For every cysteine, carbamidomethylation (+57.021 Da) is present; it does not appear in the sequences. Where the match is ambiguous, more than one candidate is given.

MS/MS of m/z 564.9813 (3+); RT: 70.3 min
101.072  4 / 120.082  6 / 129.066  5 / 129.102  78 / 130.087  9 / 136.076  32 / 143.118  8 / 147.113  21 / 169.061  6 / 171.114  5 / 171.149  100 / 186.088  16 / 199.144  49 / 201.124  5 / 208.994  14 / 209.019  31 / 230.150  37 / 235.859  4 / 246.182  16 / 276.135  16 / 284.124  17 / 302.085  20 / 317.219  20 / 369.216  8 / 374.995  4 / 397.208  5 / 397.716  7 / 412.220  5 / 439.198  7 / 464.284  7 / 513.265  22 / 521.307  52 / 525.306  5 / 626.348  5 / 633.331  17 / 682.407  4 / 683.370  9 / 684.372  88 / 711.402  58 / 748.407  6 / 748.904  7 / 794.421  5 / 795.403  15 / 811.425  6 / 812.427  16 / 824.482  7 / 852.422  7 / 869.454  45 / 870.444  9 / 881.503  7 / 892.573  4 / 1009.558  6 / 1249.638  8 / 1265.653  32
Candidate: VVTKPADIGQYGFAVK 0.99
Modified residues: none | Calculated monoisotopic mass: 1691.9247 Da | Precursor mass error: -1.5 ppm | Explained intensity: 81% | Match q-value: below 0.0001 | From protein: Glutamine ABC transporter substrate-binding protein (BSQ49_09245, A0A3S6QVP1) | Residues: 202-217 | Taxon: Liquorilactobacillus hordei | Measured neutral mass: 1691.922 Da | Order taken from the database: T3-K4, P5-D7
Matched peaks:
101.072  immonium Q
120.082  immonium F
129.102  y1-H2O
130.087  y1-NH3
136.076  immonium Y
143.118  IG-CO internal
147.113  y1
171.114  IG internal
171.149  a2
186.088  GQ internal
199.144  b2
201.124  VT internal
230.150  TK internal
246.182  y2
276.135  GFA internal
284.124  PAD internal
317.219  y3
397.208  PADI internal
412.220  KPAD internal
439.198  YGFA internal
464.284  y4
521.307  y5
633.331  y12(2+)
684.372  y6
711.402  b7
795.403  y7-NH3
812.427  y7
824.482  b8
852.422  y8-NH3
869.454  y8
881.503  b9
1009.558  b10
1265.653  y12

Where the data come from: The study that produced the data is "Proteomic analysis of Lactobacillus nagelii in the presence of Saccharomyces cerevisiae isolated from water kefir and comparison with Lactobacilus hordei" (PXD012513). The digesting enzyme was trypsin. Data were collected with HCD fragmentation on Q Exactive HF.